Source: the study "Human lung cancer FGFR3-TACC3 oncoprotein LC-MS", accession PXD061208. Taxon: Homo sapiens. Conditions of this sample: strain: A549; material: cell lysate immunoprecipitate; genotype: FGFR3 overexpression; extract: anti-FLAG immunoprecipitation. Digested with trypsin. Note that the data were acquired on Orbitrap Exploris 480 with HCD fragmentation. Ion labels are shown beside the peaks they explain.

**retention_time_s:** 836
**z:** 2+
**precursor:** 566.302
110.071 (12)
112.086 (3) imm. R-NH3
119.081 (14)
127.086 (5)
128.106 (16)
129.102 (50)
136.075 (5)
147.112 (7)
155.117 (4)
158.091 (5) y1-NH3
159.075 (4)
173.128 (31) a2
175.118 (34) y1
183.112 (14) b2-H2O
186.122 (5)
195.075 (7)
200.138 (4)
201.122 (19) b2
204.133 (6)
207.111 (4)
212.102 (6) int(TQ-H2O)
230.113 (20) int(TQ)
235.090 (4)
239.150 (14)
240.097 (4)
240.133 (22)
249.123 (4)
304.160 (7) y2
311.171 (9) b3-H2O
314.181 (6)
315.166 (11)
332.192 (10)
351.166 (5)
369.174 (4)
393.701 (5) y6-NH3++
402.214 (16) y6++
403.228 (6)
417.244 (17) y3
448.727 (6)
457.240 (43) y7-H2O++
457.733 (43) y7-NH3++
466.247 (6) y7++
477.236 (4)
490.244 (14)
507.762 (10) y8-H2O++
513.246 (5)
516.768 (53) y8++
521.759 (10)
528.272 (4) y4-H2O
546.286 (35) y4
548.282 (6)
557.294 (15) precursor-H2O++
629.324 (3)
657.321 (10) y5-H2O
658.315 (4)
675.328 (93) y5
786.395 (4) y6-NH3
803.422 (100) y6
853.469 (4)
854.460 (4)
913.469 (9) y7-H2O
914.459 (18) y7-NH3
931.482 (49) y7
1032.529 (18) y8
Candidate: VTQKEELER (99%)
Modifications: none; Bonds covered: 8 of 8; Protein match: Transcription factor MafK (MAFK, O60675); Position in protein: 73-81; Measured neutral mass: 1130.589 Da